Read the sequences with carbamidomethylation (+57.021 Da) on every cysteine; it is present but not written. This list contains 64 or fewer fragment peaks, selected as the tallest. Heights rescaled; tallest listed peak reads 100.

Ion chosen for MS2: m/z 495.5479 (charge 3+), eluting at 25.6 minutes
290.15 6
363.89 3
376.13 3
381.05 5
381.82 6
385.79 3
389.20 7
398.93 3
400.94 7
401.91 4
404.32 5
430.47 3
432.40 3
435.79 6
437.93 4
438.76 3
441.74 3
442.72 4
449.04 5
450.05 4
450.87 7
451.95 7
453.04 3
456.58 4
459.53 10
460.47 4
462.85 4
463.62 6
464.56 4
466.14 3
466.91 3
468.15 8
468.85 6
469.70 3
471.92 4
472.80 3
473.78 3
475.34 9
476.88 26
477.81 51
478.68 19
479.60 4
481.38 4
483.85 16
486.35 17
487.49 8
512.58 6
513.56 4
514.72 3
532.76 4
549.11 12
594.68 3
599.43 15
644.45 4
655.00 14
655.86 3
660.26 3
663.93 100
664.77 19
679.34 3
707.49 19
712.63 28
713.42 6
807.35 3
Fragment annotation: y2 +DR = 290.15; y3 +V = 389.20; y7(2+) = 477.81; y9(2+) +DK = 599.43; y10(2+) +E = 663.93; y11(2+) +S = 707.49; y4 or b9(2+) = 549.11
Proposed peptides: {"ASEDKFEECVDR": "high"}
PTMs: only the fixed ones
Elemental formula: C60H93N17O25S
Monoisotopic mass: 1483.6249 Da
Mass error: -2.1 ppm
Backbone bonds with an ion: 6 of 11
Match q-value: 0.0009
Protein match: Choice-of-anchor A domain-containing protein (ACA1_164810, L8GRM4)
Precursor neutral mass: 1483.622 Da

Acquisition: organism=Acanthamoeba castellanii. EVs isolated from cell-free PYG culture medium by centrifugation and exosome isolation reagent; 10 µg protein reduced, alkylated, trypsin digested in solution, desalted; nanoLC-LTQ-Orbitrap, CID, label-free. Sample details: strain: ATCC 30010; material: extracellular vesicles from culture supernatant; medium: PYG medium (proteose peptone yeast extract glucose); extract: exosome-like vesicle protein, trypsin digest, desalted. Proteins were proteolysed with trypsin. The spectra come from LTQ Orbitrap, and fragmentation was by CID. The fragment scans are low resolution (about ±0.5 m/z).